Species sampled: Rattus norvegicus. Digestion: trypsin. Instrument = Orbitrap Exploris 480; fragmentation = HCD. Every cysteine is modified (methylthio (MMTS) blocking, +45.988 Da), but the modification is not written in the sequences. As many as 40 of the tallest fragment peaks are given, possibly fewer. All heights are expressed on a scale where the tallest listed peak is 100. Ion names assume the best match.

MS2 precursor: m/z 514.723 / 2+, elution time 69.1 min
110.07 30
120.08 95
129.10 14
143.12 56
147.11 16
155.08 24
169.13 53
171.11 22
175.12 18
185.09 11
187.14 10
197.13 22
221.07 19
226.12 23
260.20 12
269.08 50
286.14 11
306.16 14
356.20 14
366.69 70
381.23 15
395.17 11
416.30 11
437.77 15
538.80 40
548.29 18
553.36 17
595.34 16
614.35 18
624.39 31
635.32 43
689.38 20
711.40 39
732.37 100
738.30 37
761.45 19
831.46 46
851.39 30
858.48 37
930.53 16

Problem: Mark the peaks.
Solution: imm F at 120.08, y1+ at 175.12, a2+ at 269.08, y2+ at 306.16, y6++ at 366.69, y4+ at 548.29, y5+ at 635.32, y6+ at 732.37

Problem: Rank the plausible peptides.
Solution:
  FCPSIEMR	0.99

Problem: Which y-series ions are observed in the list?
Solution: y1, y2, y4, y5 and y6.